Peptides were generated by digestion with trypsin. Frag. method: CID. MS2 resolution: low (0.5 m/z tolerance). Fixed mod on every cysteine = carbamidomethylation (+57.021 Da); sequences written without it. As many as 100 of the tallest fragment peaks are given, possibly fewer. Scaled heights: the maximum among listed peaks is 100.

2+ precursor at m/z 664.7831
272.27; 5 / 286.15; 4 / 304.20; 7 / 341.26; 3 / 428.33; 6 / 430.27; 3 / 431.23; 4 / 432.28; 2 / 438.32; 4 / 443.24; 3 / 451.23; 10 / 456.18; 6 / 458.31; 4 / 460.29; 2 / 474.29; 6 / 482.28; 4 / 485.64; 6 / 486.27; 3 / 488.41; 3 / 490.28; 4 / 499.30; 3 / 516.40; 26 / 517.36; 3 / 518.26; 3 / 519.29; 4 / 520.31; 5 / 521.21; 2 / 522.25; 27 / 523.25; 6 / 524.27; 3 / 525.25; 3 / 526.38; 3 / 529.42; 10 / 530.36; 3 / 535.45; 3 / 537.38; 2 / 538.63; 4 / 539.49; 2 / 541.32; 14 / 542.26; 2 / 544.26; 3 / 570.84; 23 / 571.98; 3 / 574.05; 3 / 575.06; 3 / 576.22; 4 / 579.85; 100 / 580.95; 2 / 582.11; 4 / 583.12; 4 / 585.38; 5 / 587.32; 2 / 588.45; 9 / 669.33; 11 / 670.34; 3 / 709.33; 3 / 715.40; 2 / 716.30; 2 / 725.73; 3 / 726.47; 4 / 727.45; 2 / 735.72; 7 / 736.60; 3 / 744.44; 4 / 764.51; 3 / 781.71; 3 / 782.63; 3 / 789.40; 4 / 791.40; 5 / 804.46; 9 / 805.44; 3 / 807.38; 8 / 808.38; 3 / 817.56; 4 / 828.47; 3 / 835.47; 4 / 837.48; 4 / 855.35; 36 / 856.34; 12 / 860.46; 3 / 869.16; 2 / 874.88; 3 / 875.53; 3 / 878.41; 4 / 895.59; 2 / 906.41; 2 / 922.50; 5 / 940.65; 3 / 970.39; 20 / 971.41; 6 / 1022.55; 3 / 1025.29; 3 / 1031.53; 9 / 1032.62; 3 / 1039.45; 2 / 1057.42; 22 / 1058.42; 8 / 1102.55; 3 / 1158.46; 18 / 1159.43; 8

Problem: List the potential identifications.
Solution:
1. AVTSDWM[+15.9949]AM[+15.9949]ER 99%

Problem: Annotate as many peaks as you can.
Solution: 272.27 b_3, 286.15 y_2-H2O, 304.20 y_2, 341.26 b_4-H2O, 451.23 y_3, 456.18 b_5-H2O, 474.29 b_5, 522.25 y_4, 523.25 y_4 isotope, 529.42 y_8++, 570.84 y_9-H2O++, 579.85 y_9++, 669.33 y_5, 670.34 y_5 isotope, 789.40 b_7-H2O, 807.38 b_7, 808.38 b_7 isotope, 855.35 y_6, 856.34 y_6 isotope, 860.46 b_8-H2O, 878.41 b_8, 970.39 y_7, 971.41 y_7 isotope, 1039.45 y_8-H2O, 1057.42 y_8, 1058.42 y_8 isotope, 1158.46 y_9, 1159.43 y_9 isotope